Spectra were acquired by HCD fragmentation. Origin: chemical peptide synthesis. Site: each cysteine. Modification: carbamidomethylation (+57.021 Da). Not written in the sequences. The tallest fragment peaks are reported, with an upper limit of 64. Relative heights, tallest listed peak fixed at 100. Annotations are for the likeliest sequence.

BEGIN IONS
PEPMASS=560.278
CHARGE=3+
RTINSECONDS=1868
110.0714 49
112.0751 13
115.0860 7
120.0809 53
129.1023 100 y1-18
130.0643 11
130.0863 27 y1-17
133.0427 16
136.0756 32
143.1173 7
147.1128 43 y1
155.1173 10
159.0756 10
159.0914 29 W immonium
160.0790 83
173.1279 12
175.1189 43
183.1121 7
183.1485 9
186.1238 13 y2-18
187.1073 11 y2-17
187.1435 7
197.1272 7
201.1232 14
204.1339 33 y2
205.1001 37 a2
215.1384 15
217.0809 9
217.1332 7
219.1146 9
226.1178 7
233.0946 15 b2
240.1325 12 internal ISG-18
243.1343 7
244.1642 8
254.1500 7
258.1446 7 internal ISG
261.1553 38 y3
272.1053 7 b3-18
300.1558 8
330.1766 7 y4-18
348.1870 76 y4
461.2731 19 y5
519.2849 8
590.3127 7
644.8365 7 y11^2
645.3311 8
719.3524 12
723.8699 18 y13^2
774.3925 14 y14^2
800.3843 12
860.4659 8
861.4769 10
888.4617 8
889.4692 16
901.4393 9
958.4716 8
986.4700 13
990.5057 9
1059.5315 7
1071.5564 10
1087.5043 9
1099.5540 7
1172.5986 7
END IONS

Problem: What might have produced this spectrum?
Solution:
#1 MTGTLERENWISGGK | very high, 99%

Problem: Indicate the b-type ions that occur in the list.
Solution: b2.